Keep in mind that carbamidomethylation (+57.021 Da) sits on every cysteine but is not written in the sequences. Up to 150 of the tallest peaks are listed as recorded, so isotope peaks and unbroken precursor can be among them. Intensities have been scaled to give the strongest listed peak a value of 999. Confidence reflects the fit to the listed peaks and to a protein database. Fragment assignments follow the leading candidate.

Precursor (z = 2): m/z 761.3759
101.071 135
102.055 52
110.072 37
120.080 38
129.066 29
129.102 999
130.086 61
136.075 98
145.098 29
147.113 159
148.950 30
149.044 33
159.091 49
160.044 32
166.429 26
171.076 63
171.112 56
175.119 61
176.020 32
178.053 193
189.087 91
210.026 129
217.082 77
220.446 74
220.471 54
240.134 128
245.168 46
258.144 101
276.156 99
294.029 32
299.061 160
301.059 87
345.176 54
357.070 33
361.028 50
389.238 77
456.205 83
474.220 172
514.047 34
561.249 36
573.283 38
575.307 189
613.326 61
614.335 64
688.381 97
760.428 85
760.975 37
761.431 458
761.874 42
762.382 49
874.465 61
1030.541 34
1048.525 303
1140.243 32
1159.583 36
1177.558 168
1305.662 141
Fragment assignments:
- Imm-E, 102.055
- y1-H2O, 129.102
- y1-NH3, 130.086
- y1, 147.113
- Imm-W, 159.091
- int IG, 171.112
- a2, 189.087
- b2, 217.082
- y2-H2O, 258.144
- y2, 276.156
- b3, 345.176
- y3, 389.238
- b4-H2O, 456.205
- b4, 474.220
- b5, 561.249
- y5, 575.307
- y6, 688.381
- y7, 874.465
- y9, 1048.525
- y10, 1177.558
- y11, 1305.662
Peptide: SEKESSWIGEIEK
Confidence: 99%
Alternative assignments: n/a
Mods: none; Monoisotopic mass: 1520.7359 Da; Matched intensity: 55%; Bonds covered: 10 of 12; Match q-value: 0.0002; Precursor neutral mass: 1520.737 Da; Order not fixed by the main ion series: S1-E2, G9-E10

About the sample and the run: enzyme=trypsin. Recorded on Orbitrap Fusion. The software merged each recognised isotope cluster into one peak at charge 1.